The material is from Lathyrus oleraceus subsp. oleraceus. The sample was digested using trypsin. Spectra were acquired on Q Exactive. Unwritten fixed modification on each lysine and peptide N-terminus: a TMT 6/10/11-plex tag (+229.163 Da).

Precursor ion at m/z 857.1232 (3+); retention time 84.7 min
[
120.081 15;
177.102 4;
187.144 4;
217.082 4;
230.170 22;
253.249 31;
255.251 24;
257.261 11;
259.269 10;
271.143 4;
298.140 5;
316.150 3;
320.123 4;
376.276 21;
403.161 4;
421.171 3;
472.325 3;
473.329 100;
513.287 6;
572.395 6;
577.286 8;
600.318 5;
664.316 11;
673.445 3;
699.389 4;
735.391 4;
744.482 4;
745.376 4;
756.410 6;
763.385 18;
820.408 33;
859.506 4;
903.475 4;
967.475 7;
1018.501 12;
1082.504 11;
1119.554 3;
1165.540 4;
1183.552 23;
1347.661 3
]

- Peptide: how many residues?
  The peptide has 20 residues.

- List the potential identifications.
  M[Oxidation]AESVGFDTLDSLVDATVPK
Chance of being right: 99%
Could also be: none close

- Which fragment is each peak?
  120.08 imm(F) | 217.08 int ES | 230.17 whole tag | 298.14 int ESV-H2O | 316.15 int ESV | 320.12 int GFD | 376.28 y1 | 421.17 int GFDT | 473.33 y2 | 513.29 b3-CH4SO | 572.40 y3 | 577.29 b3 | 600.32 b4-CH4SO | 664.32 b4 | 673.45 y4 | 699.39 b5-CH4SO | 735.39 a5 | 744.48 y5 | 745.38 b5-H2O | 756.41 b6-CH4SO | 763.39 b5 | 820.41 b6 | 859.51 y6 | 903.48 b7-CH4SO | 967.48 b7 | 1018.50 b8-CH4SO | 1082.50 b8 | 1119.55 b9-CH4SO | 1165.54 b9-H2O | 1183.55 b9 | 1347.66 b11-CH4SO

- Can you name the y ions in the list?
  y1, y2, y3, y4, y5 and y6.

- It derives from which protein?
  Glycine dehydrogenase (decarboxylating), mitochondrial (GDCSP, P26969, Pisum sativum), residues 113 to 132.

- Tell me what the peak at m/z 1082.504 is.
  The ion b8 gives the peak at m/z 1082.504; it corresponds to the first 8 residues (MAESVGFD), charge 1+.